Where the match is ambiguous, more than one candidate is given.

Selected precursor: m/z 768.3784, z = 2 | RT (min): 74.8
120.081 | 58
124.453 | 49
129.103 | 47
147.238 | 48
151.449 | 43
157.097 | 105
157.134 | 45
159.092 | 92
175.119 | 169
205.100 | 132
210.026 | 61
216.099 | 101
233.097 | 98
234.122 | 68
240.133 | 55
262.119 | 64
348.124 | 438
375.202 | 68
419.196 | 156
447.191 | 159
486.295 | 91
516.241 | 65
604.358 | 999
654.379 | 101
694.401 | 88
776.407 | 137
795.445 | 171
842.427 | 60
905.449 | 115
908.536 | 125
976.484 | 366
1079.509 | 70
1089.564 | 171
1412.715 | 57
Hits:
1. TMDVIAEGDPGFKR	very high
Formula: C66H106N18O22S
Calculated mass: 1534.7450 Da
Error: -1.8 ppm
Protein: Protein FAM114A2 (FAM114A2, Q9NRY5)
Taxon: Homo sapiens
Precursor neutral mass: 1534.742 Da
Order taken from the database: T1-M2, G8-D9, P10-K13
Fragment annotation:
- imm. F, 120.081
- y1, 175.119
- a2, 205.100
- b2, 233.097
- b3, 348.124
- a4, 419.196
- b4, 447.191
- y5, 604.358
- y7, 776.407
- y8, 905.449
- y9, 976.484
- y10, 1089.564

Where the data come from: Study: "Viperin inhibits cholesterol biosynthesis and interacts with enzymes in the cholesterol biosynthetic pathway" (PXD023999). The sample derives from Homo sapiens. Experimental condition: strain: HEK293T; material: cells; genotype: 3x-FLAG-viperin overexpression; treatment: anti-FLAG pull-down; extract: anti-FLAG immunoprecipitation. Proteolysis: trypsin. Which instrument and fragmentation? Orbitrap Fusion and HCD.